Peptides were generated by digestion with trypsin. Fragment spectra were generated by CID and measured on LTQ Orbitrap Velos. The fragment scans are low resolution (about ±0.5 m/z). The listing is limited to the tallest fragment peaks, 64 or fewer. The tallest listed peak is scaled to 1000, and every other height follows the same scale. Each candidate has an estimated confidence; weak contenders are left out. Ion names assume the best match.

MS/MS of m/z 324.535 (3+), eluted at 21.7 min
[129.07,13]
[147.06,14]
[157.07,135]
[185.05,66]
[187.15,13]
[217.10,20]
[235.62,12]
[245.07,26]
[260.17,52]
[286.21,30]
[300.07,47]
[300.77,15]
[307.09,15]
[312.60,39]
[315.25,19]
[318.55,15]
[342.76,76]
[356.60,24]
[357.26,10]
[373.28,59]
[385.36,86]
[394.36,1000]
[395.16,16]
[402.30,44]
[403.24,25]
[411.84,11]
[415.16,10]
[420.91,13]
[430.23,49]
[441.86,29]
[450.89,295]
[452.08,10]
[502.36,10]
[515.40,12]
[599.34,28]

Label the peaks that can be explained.
260.17 is y2, 373.28 is y3, 394.36 is y6++, 450.89 is y7++, 185.05 is b2, 599.34 is b5, 300.07 is b5++, 356.60 is b6++, 385.36 is y6-H2O++, 441.86 is y7-H2O++, 157.07 is a2

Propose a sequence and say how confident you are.
AIREEIIK
Confidence: 0.99
Other contenders: -

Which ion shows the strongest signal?
The peak at m/z 394.36 is assigned to y6++, which represents the last 6 residues (REEIIK), charge 2+.

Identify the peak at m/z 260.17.
At m/z 260.17: y2, corresponding to the last 2 residues (IK), charge 1+.